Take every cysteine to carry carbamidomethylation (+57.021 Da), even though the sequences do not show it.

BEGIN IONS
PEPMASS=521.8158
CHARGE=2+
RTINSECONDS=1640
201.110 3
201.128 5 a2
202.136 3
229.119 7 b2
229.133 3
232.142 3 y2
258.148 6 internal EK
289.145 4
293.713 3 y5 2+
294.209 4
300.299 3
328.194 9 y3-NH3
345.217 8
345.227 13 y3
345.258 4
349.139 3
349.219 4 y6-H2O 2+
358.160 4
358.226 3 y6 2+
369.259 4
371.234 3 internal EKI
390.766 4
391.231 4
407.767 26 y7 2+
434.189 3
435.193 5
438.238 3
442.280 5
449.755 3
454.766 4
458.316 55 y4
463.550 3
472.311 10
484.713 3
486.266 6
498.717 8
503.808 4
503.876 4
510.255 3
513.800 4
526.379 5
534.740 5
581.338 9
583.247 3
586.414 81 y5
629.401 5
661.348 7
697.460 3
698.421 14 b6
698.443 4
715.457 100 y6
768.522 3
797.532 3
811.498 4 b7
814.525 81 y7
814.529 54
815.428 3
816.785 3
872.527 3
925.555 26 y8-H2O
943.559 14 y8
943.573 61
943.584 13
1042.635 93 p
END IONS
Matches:
  VEVEKIIGR: firm
PTMs: none
Chemical formula: C46H83N13O14
Calculated mass: 1041.6182 Da
Error: -1.1 ppm
Matched intensity: 64%
Bond coverage: 7 of 8
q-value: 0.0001
Measured neutral mass: 1041.617 Da
Stretches of unproven order: G8-R9

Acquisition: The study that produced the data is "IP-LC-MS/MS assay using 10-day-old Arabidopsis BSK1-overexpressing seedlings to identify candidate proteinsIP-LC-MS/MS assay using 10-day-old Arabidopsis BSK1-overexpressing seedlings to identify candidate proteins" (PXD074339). This sample is of Arabidopsis thaliana origin. The digest was prepared with trypsin. For these measurements the instrument was timsTOF Pro and fragmentation was done by CID.